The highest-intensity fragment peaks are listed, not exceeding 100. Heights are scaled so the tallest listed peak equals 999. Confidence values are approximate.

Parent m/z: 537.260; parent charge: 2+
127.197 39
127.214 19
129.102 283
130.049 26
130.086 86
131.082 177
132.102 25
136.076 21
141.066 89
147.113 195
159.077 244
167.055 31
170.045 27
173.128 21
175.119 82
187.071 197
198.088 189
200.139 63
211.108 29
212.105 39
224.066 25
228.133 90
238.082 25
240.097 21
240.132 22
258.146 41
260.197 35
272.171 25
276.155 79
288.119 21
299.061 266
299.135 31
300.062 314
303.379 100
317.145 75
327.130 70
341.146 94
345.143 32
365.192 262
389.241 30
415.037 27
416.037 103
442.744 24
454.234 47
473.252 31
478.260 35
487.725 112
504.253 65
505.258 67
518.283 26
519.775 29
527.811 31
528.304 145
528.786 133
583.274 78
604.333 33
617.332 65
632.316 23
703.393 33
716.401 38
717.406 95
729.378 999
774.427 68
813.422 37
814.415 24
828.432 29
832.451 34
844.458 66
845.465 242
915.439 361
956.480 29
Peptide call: GTGEPNELEK (99%)
Modifications: none | Share of listed intensity explained: 55% | Bond coverage: 6 of 9 | Specificity: one end was not made by the enzyme | Order not shown by the fragments: G1-T2, G3-E4, P5-N6
Peaks accounted for: y1-H2O+ at 129.102; y1-NH3+ at 130.086; a2+ at 131.082; b2-H2O+ at 141.066; y1+ at 147.113; b2+ at 159.077; internal GE at 187.071; b3-H2O+ at 198.088; internal PN at 212.105; y2-H2O+ at 258.146; y2+ at 276.155; internal TGE at 288.119; a4+ at 317.145; b4-H2O+ at 327.130; internal EPN at 341.146; b4+ at 345.143; y6++ at 365.192; y3+ at 389.241; y4+ at 518.283; internal PNELE at 583.274; y6+ at 729.378; y8+ at 915.439

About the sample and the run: Cleaved with trypsin. The spectra were recorded with HCD fragmentation.